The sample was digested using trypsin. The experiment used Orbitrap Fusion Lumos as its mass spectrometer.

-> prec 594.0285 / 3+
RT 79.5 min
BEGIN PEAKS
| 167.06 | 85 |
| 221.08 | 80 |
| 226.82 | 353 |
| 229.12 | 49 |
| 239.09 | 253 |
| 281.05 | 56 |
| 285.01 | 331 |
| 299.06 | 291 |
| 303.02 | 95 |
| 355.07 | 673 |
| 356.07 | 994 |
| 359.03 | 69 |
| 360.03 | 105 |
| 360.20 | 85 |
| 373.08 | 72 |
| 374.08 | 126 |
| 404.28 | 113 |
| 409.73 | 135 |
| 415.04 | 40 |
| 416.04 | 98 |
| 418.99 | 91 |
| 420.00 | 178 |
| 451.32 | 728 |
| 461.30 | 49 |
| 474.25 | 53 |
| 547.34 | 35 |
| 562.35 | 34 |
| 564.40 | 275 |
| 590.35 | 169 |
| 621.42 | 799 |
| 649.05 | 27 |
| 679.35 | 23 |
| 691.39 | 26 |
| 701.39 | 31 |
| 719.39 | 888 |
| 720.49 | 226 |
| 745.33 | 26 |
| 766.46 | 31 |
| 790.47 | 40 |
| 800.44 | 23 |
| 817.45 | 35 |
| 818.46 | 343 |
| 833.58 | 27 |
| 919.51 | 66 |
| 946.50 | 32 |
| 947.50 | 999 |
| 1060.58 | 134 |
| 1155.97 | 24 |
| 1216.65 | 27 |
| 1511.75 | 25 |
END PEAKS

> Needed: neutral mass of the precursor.
It comes to 1779.064 Da, via (m/z − 1.00728) × 3.

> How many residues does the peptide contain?
A total of 11 residues.

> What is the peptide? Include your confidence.
(tmtpro)-VGEEVEIVGIK(tmtpro), very strong

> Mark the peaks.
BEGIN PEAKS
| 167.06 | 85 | n/a
| 221.08 | 80 | n/a
| 226.82 | 353 | n/a
| 229.12 | 49 | int. EV
| 239.09 | 253 | n/a
| 281.05 | 56 | n/a
| 285.01 | 331 | n/a
| 299.06 | 291 | n/a
| 303.02 | 95 | n/a
| 355.07 | 673 | n/a
| 356.07 | 994 | n/a
| 359.03 | 69 | n/a
| 360.03 | 105 | n/a
| 360.20 | 85 | n/a
| 373.08 | 72 | n/a
| 374.08 | 126 | n/a
| 404.28 | 113 | b1
| 409.73 | 135 | n/a
| 415.04 | 40 | n/a
| 416.04 | 98 | n/a
| 418.99 | 91 | n/a
| 420.00 | 178 | n/a
| 451.32 | 728 | y1
| 461.30 | 49 | b2
| 474.25 | 53 | n/a
| 547.34 | 35 | n/a
| 562.35 | 34 | a3
| 564.40 | 275 | y2
| 590.35 | 169 | b3
| 621.42 | 799 | y3
| 649.05 | 27 | n/a
| 679.35 | 23 | n/a
| 691.39 | 26 | a4
| 701.39 | 31 | n/a
| 719.39 | 888 | b4
| 720.49 | 226 | y4
| 745.33 | 26 | n/a
| 766.46 | 31 | n/a
| 790.47 | 40 | a5
| 800.44 | 23 | b5-H2O
| 817.45 | 35 | n/a
| 818.46 | 343 | b5
| 833.58 | 27 | y5
| 919.51 | 66 | a6
| 946.50 | 32 | n/a
| 947.50 | 999 | b6
| 1060.58 | 134 | b7
| 1155.97 | 24 | n/a
| 1216.65 | 27 | n/a
| 1511.75 | 25 | n/a
END PEAKS

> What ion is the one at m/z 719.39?
For m/z 719.39, the assignment is b4: the first 4 residues (VGEE), charge 1+.